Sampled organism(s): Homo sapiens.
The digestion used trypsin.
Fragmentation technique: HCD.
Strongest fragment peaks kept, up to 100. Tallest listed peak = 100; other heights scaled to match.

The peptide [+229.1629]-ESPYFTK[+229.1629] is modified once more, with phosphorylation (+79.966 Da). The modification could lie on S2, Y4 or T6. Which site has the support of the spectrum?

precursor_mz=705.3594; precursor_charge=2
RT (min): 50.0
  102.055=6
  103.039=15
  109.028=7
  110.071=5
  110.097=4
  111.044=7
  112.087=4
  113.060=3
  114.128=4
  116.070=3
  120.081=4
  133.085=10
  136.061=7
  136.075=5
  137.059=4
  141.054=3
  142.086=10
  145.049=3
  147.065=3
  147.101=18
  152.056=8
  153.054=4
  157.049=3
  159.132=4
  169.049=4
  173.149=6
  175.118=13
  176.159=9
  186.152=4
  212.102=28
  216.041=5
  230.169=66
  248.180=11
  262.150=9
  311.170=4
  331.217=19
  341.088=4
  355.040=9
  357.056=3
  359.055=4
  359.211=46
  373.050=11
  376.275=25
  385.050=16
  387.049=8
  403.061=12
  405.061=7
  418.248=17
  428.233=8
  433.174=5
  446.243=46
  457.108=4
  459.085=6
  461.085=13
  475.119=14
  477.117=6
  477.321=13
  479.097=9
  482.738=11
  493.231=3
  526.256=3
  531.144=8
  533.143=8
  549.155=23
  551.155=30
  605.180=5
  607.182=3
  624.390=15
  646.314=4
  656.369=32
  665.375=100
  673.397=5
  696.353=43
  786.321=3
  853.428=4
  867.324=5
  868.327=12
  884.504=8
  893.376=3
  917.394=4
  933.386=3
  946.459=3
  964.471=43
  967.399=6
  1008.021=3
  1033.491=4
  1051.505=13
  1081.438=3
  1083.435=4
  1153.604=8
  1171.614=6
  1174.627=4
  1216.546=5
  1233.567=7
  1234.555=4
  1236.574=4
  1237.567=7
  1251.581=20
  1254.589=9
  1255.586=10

b2 at 446.243, y5(2+) at 482.738 and y5 at 964.471: consistent with Y4, not with S2. The modification must be on Y4, not on T6, to fit y2 at 477.321, y3 at 624.390 and b5 at 933.386. It sits on Y4: [+229.1629]-ESPY[+79.9663]FTK[+229.1629].

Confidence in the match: confident
Fragment assignments:
230.169	whole tag
359.211	b1
446.243	b2
696.353	precursor-H2O(2+)
964.471	y5
656.369	precursor-H3PO4(2+)
376.275	y1
331.217	a1
418.248	a2
624.390	y3
1051.505	y6
477.321	y2
482.738	y5(2+)
428.233	b2-H2O
102.055	imm E
136.075	imm Y
216.041	imm Y(ph)
120.081	imm F
1033.491	y6-H2O
946.459	y5-H2O
526.256	y6(2+)
933.386	b5
786.321	b4